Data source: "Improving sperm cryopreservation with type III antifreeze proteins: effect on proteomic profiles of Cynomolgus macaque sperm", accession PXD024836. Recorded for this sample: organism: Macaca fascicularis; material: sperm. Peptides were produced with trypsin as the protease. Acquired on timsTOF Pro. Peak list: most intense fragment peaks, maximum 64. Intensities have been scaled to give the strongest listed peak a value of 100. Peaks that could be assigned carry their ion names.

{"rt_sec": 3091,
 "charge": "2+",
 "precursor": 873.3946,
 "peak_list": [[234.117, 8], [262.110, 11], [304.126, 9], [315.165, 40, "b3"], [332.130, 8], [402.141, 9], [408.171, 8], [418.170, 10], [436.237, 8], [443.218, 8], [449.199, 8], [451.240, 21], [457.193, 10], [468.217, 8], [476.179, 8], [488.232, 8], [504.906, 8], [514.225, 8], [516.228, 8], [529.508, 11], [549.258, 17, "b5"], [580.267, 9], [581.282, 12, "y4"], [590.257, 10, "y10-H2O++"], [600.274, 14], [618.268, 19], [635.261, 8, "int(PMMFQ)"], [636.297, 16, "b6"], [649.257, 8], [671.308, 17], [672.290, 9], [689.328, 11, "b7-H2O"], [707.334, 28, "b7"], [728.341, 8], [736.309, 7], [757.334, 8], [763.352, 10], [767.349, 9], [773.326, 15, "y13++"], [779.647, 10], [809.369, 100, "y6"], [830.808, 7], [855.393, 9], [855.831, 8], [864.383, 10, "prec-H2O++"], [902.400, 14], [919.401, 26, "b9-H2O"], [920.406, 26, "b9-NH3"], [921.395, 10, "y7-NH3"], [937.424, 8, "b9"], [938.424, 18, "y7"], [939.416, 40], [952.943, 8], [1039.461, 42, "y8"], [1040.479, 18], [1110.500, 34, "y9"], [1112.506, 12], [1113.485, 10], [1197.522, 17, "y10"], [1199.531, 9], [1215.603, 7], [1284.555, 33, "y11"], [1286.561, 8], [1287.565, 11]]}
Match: SLNFSSATEPMMFQR (confidence 0.99)
Modifications: none
Molecular formula: C75H116N20O24S2
Theoretical neutral mass: 1744.7913 Da
Precursor error: -9.5 ppm
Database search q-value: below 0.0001
Neutral mass: 1744.775 Da
Order not shown by the fragments: S1-L2, P10-M11, M12-R15